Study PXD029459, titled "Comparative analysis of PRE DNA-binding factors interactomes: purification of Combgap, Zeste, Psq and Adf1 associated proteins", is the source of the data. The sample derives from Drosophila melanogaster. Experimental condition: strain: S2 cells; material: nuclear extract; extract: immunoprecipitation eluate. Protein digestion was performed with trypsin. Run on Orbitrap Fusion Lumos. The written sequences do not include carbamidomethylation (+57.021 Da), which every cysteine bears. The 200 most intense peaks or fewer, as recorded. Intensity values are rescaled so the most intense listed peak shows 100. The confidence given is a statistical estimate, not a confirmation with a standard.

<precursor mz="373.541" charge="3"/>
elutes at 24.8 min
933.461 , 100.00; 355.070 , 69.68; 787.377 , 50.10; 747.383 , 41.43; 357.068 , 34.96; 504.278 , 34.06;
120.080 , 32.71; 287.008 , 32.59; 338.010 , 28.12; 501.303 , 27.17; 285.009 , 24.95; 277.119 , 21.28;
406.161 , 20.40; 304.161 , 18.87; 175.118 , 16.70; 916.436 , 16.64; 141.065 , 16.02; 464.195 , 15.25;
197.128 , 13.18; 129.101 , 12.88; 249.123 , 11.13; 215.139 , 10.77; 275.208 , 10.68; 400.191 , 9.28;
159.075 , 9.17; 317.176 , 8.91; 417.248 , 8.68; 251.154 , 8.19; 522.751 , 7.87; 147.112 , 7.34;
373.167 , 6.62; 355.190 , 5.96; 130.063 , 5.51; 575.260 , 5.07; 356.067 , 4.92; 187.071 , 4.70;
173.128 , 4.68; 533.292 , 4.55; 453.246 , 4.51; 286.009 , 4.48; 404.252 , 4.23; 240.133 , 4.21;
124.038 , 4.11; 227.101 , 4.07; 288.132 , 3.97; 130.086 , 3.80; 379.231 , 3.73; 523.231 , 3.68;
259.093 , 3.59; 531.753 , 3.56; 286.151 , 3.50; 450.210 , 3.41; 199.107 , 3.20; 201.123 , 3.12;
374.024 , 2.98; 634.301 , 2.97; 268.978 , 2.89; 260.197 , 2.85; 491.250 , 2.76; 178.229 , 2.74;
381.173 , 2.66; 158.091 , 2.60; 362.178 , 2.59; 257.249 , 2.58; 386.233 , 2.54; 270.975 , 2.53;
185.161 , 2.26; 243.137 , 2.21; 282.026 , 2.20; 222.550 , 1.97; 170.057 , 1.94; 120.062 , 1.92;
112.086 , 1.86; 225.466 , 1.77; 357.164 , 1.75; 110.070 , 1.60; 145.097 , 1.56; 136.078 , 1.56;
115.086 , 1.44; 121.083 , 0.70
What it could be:
#1 FEELVPEKK 99%
Calculated monoisotopic mass: 1117.6019 Da | Bond coverage: 6 of 8 | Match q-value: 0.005 | Measured neutral mass: 1117.601 Da
Fragment matches: Imm-F (120.080), Imm-F isotope (121.083), y_1-H2O (129.101), y_1-NH3 (130.086), y_1 (147.112), a_2 (249.123), y_4^2 (251.154), y_2 (275.208), b_2 (277.119), y_3 (404.252), b_3 (406.161), y_4 (501.303)